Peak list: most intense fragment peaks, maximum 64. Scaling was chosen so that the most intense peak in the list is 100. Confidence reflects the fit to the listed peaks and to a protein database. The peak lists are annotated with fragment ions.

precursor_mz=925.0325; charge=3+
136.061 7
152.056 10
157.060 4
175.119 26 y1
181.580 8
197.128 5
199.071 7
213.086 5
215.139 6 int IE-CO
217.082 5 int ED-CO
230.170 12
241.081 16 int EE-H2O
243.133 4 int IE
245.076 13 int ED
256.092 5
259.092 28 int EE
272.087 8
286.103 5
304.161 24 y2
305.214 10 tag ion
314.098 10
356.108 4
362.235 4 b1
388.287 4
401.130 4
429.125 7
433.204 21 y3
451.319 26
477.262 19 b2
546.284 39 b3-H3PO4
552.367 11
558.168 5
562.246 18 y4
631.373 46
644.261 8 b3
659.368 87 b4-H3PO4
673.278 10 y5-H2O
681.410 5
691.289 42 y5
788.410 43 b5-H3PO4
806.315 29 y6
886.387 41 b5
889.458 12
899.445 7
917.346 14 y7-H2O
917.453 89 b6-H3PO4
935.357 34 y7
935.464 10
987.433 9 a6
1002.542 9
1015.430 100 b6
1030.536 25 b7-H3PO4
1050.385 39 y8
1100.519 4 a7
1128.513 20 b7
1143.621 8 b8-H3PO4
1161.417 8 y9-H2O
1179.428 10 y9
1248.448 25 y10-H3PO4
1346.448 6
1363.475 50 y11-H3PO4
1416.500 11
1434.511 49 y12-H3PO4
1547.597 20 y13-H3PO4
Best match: [TMTpro]-GDS[Phospho]IEEILADS[Phospho]EDEDEEEER (99%)
Mods: a TMTpro tag on the N-terminus, phosphorylation on S3 and phosphorylation on S11
Calculated mass: 2772.0748 Da
Mass error: +0.3 ppm
Intensity explained: 80%
Organism: Mus musculus
Order not fixed by the main ion series: I4-E5, L8-S11

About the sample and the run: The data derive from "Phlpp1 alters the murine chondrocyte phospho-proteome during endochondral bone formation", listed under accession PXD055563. Organism of origin: Mus musculus. The sample: material: chondrocytes; extract: phosphopeptide enriched (Fe-NTA); fraction: 06. The proteins had been digested by trypsin. The mass spectrometer was Orbitrap Fusion Lumos.